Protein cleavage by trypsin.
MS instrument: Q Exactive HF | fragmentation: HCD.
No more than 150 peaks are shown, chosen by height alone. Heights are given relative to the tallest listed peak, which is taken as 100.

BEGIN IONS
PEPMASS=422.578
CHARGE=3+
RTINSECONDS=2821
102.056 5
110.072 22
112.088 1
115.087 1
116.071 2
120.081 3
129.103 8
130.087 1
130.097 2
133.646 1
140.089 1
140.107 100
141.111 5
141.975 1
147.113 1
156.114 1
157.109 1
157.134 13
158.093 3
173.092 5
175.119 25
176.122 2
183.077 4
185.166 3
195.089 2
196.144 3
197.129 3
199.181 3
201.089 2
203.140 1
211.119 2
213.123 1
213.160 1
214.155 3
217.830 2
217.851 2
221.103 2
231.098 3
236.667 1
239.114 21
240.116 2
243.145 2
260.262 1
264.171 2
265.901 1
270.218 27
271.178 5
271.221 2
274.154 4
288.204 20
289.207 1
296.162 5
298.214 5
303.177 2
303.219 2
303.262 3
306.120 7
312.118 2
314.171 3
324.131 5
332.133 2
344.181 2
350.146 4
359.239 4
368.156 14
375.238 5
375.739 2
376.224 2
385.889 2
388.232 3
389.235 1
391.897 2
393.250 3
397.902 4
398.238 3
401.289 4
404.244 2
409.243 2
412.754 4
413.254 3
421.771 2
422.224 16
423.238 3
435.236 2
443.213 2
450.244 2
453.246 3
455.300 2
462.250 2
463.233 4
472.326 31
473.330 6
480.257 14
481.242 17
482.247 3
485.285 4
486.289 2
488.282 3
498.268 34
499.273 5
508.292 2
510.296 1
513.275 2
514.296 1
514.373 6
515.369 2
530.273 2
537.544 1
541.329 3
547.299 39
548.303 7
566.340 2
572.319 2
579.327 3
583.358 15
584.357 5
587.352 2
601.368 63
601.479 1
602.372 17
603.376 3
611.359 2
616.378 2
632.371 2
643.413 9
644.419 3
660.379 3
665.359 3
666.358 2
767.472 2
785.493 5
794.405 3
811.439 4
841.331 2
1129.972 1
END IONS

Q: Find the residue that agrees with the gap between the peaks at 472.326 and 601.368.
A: Spacing 129.042 -> glutamate (E), residue mass 129.043.

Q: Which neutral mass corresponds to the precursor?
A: The expression (m/z − 1.00728) × 3 evaluates to 1264.712 Da.

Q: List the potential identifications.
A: HTELK[Propionyl]EK[Propionyl]LR
Confidence: 0.90

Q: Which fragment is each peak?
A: immonium E (102.056), immonium H (110.072), immonium R-NH3 (112.088), y1-H2O+ (157.109), y1-NH3+ (158.093), y1+ (175.119), y1+ iso1 (176.122), a2+ (211.119), b2-H2O+ (221.103), y3++ (236.667), b2+ (239.114), b2+ iso1 (240.116), y2-NH3+ (271.178), y2+ (288.204), y2+ iso1 (289.207), TEL internal (344.181), b3-H2O+ (350.146), b3+ (368.156), y5++ (393.250), a4+ (453.246), y3-NH3+ (455.300), b4-H2O+ (463.233), y3+ (472.326), y3+ iso1 (473.330), b4+ (481.242), b4+ iso1 (482.247), y4-H2O+ (583.358), y4-H2O+ iso1 (584.357), y4+ (601.368), y4+ iso1 (602.372), y4+ iso2 (603.376), b5+ (665.359), b5+ iso1 (666.358), y5-H2O+ (767.472), y5+ (785.493), b6+ (794.405)

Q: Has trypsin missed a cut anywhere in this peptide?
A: No missed sites.

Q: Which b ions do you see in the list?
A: b2, b3, b4, b5 and b6.

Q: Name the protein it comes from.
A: Alpha-2-macroglobulin receptor-associated protein (LRPAP1, P30533), residues 221 to 229.